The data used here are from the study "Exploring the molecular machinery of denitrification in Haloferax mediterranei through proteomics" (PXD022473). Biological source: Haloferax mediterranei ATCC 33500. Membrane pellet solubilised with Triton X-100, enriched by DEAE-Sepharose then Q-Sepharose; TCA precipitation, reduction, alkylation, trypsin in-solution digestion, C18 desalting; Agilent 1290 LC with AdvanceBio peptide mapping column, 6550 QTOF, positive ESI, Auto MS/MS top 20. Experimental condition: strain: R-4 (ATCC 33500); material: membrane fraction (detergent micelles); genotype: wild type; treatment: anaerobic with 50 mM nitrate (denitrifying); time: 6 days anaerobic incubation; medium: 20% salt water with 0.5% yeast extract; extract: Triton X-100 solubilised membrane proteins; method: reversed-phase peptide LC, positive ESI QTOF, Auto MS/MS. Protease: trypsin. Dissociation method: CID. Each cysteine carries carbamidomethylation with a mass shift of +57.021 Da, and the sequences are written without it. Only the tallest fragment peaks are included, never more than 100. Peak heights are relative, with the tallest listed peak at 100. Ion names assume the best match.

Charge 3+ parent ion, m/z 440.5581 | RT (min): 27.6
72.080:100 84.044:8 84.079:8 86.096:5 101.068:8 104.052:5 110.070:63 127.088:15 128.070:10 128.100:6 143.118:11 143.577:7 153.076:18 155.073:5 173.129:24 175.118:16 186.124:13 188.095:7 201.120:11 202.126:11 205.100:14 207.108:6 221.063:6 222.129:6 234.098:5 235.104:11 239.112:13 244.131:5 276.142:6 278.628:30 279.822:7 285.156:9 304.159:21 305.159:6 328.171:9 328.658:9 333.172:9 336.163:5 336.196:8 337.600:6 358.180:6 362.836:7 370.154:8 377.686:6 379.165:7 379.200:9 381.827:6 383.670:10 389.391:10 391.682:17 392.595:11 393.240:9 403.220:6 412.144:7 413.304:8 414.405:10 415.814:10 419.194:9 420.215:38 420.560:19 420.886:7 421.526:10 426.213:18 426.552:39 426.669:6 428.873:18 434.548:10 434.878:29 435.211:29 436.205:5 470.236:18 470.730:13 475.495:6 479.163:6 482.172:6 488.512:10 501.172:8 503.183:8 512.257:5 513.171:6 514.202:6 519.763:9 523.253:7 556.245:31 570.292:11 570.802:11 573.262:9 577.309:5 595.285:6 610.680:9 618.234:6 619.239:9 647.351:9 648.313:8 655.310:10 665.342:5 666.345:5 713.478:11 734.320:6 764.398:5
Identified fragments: y1 at 175.118; y2 at 304.159; y3 at 419.194; y4 at 556.245; y4++ at 278.628; y5 at 655.310; y8++ at 470.236; y9++ at 519.763; y10++ at 570.292; b6 at 665.342; b6++ at 333.172; b7 at 764.398; b10++ at 573.262; y2-H2O++ at 143.577; b6-NH3 at 648.313; a1 at 153.076; precursor-H2O+++ at 434.548; precursor-NH3+++ at 434.878; int(VAN) at 285.156; imm. V at 72.080; imm. E-H2O at 84.044; imm. H at 110.070; precursor-NH3+++ 13C at 435.211
Call: [+43.0058]-HTVANVVHDER
Confidence: 0.50
Could also be: none of these, probability 0.50
Precursor neutral mass: 1318.652 Da